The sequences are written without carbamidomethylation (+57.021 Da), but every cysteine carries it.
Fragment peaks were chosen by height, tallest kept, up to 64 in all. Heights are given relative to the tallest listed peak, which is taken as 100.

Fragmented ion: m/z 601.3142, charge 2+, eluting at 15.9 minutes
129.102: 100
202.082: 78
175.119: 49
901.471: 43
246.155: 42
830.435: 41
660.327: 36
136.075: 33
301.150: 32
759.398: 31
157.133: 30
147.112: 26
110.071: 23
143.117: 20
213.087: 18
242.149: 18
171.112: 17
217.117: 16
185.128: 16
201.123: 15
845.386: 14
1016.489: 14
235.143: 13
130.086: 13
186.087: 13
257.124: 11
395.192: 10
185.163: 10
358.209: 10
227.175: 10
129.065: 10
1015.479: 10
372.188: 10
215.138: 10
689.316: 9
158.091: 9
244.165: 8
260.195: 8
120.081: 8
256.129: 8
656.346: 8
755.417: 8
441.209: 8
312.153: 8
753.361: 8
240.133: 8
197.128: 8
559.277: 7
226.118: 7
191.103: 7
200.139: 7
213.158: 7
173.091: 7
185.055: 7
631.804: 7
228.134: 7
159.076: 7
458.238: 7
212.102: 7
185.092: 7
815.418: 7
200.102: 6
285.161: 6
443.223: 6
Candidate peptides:
1. SNVAAVTTPDAR (99%)
Calculated monoisotopic mass: 1200.6099 Da | Intensity explained: 40% | Cleavages seen: 9 of 11 | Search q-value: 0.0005 | Observed mass: 1200.614 Da | Cleavage: one end was not made by the enzyme | Order taken from the database: S1-N2, P9-D10
Ions assigned: y1-17 = 158.091; y1 = 175.119; b2-17 = 185.055; b2 = 202.082; int VAA = 242.149; y2 = 246.155; b3 = 301.150; b4 = 372.188; y4-17 = 441.209; b5 = 443.223; y4 = 458.238; y5 = 559.277; y6 = 660.327; y7 = 759.398; y8 = 830.435; y9 = 901.471

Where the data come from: Ex vivo fecal microbiota cultured with drugs; proteins trypsin-digested; label-free nanoLC-MS/MS on C18 tip column, 1 h gradient, Orbitrap Exploris 480, DDA top-15 HCD. Sample details: organism: human gut metagenome; material: feces (ex vivo cultured gut microbiota). Digestion was done with trypsin. MS2 spectra: HCD, acquired on Orbitrap Exploris 480.